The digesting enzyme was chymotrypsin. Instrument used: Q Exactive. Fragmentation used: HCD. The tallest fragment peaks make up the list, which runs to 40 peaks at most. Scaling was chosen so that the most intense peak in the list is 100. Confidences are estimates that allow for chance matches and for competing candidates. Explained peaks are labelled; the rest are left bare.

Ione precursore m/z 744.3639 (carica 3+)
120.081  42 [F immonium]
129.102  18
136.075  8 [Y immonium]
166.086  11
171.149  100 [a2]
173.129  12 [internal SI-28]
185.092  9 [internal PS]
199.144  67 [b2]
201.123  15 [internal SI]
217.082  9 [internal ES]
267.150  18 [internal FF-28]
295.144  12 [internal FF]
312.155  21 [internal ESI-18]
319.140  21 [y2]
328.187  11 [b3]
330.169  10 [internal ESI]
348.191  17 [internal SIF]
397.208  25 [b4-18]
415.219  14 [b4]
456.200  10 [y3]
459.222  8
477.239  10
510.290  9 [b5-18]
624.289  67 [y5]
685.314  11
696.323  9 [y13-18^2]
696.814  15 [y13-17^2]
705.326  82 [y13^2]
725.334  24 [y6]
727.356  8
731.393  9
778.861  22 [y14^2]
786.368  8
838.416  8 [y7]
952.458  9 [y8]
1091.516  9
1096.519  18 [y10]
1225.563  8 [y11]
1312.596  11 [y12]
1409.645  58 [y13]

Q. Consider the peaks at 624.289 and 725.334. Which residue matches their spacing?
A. Subtraction gives 101.045, which matches the residue mass of threonine (T) (101.048).

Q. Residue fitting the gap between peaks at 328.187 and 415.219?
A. It works out to 87.032, which fits serine (S) (residue mass 87.032).

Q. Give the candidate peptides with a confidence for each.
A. VVESIFFPSEGSNLTPAHHY
Est. probability: 99%